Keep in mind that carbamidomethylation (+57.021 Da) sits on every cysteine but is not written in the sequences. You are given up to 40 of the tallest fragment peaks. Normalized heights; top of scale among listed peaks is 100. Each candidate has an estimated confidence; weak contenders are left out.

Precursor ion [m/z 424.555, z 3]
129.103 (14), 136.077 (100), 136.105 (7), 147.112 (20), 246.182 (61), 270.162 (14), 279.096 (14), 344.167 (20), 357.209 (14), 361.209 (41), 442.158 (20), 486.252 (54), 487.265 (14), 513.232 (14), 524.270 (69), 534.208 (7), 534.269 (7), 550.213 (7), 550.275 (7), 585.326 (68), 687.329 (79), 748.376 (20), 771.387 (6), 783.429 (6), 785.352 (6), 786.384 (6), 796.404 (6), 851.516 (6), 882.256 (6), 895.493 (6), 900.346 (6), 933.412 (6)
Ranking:
- KVEEVYYDVK | 99%
Intensity explained: 83% | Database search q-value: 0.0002 | Species: Cicer arietinum
Fragment matches: immonium Y (136.077); y5 (687.329); y4 (524.270); b5 (585.326); y2 (246.182); b4 (486.252); y3 (361.209); y1 (147.112); y5++ (344.167); int. YYD (442.158); b6 (748.376); y1-H2O (129.103); int. YD (279.096); b3 (357.209); y6 (786.384)

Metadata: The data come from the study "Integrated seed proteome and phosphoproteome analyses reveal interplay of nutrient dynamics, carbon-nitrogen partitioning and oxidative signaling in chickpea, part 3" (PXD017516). The origin of the sample is Cicer arietinum. Phenol extraction with methanolic ammonium acetate precipitation, TFE-based in-solution trypsin digestion, TiO2 phosphopeptide enrichment; LC-MS/MS on TripleTOF 6600. Recorded for this sample: material: seed; extract: TiO2 phosphopeptide enrichment. Digestion protease: trypsin. Spectra were acquired on TripleTOF 6600.